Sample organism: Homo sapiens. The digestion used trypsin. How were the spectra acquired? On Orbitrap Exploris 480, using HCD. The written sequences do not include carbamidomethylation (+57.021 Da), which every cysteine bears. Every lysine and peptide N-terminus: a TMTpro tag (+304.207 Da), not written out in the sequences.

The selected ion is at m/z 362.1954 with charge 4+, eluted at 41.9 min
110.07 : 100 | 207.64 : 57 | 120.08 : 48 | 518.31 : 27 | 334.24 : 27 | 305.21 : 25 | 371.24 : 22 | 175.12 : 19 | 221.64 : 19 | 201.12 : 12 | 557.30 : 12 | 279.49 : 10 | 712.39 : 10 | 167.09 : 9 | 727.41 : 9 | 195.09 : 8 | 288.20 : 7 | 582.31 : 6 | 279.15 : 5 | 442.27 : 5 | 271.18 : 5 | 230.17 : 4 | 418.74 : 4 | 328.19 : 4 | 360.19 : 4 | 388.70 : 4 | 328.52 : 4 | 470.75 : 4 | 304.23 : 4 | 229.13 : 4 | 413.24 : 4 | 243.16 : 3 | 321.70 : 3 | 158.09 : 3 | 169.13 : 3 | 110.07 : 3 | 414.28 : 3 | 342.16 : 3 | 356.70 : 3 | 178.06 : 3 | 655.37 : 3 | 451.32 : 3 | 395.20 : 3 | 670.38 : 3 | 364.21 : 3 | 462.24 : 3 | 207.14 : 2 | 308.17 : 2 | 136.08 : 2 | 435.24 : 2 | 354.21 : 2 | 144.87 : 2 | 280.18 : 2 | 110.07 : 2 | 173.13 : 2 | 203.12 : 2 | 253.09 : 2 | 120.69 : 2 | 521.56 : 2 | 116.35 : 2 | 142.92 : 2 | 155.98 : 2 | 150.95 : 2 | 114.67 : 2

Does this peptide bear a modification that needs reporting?
Yes, modified as follows: oxidation on M7.

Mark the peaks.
[(175.12, "y1"), (288.20, "y2"), (435.24, "y3"), (582.31, "y4"), (360.19, "y5++"), (388.70, "y6++"), (442.27, "b1"), (221.64, "b1++"), (557.30, "b2"), (279.15, "b2++"), (670.38, "b3"), (727.41, "b4"), (364.21, "b4++"), (158.09, "y1-NH3"), (271.18, "y2-NH3"), (371.24, "y3-CH4SO"), (518.31, "y4-CH4SO"), (655.37, "y5-CH4SO"), (328.19, "y5-CH4SO++"), (712.39, "y6-CH4SO"), (356.70, "y6-CH4SO++"), (414.28, "a1"), (167.09, "internal GH-CO"), (195.09, "internal GH"), (308.17, "internal LGH"), (342.16, "internal GHF"), (110.07, "imm H"), (120.08, "imm F"), (305.21, "tag ion")]

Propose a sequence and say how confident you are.
HDLGHFM[Oxidation]LR [near certain]

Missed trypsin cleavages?
No site was missed.

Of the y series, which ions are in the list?
y1, y2, y3, y4, y5 and y6.